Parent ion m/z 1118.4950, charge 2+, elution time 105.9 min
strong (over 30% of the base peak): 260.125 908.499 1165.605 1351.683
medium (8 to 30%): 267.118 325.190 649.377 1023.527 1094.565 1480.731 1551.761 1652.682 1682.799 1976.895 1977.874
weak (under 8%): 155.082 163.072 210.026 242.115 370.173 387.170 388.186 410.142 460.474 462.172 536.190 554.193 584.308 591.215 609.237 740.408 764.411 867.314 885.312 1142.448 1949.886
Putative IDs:
1. MYDGSMAEWAADPARPVQPGS (high)
Mods: none; Chemical formula: C96H142N26O32S2; Error: +1.3 ppm; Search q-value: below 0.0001; Observed mass: 2234.975 Da
Fragment assignments:
int PG	155.082
y2	163.072
y3-H2O	242.115
y3	260.125
a2	267.118
int PVQ	325.190
y4-H2O	370.173
int AEW	387.170
y4	388.186
b3	410.142
b5-H2O	536.190
b5	554.193
y6	584.308
int PARPVQ	649.377
y7	740.408
b8-H2O	867.314
b8	885.312
y9	908.499
y10	1023.527
y11	1094.565
b10	1142.448
y12	1165.605
y13	1351.683
y14	1480.731
y15	1551.761
b15	1652.682
y16	1682.799
b18	1976.895

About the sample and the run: Proteolysis: trypsin. Which instrument? Q Exactive.